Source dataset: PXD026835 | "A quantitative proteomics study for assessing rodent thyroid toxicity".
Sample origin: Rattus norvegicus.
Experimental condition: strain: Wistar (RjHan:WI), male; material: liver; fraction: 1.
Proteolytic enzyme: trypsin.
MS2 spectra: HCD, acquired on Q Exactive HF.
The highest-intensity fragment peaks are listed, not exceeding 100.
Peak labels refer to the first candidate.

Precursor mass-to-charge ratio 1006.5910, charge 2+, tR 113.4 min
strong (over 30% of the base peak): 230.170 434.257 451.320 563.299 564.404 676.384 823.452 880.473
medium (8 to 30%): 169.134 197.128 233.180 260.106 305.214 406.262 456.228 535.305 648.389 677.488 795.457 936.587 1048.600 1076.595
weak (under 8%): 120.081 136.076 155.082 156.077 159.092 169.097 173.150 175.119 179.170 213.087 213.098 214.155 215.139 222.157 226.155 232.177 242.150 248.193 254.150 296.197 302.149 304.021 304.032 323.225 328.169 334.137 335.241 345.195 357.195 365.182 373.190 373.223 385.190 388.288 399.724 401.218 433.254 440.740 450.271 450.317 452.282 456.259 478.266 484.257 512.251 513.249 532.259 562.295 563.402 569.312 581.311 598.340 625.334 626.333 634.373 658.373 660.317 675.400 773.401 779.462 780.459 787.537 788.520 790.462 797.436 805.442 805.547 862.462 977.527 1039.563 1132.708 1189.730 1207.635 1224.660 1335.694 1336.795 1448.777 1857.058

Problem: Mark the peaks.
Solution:
y1 +K[TMTpro] 451.320
y2 +L 564.404
y3 +I 677.488
y4 +Q 805.547
y5 +M 936.587
y7 +PV 1132.708
y8 +G 1189.730
y9 +F 1336.795
b1 +[TMTpro]-E 434.257
b2 +E 563.299
b3 +I 676.384
b4 +F 823.452
b5 +G 880.473
b6 +P 977.527
b7 +V 1076.595
b8 +M 1207.635
b9 +Q 1335.694
b10 +I 1448.777
y4-H2O 787.537
y4-NH3 788.520
b3-H2O 658.373
b4-H2O 805.442
b5-H2O 862.462
a1 406.262
a2 535.305
a3 648.389
a4 795.457
a7 1048.600
internal GP 155.082
internal PV-CO 169.134
internal PV 197.128
internal QI-CO 214.155
internal QI 242.150
internal GPV 254.150
internal MQ 260.106
internal FGP 302.149
internal PVM 328.169
internal MQI 373.190
internal GPVM 385.190
internal FGPV 401.218
internal PVMQ 456.228
internal PVMQI 569.312
F immonium 120.081
whole tag 305.214

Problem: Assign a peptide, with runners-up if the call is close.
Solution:
1) [TMTpro]-EEIFGPVMQILK[TMTpro]: confident, 99%

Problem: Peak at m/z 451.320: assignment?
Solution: Peak m/z 451.320 -> y1: the last residue (K), charge 1+.

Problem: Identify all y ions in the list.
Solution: y1, y2, y3, y4, y5, y7, y8 and y9.

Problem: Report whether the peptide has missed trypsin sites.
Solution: Zero missed sites.

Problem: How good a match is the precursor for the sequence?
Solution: By calculation the m/z is 1006.5909, which means an error of +0.1 ppm.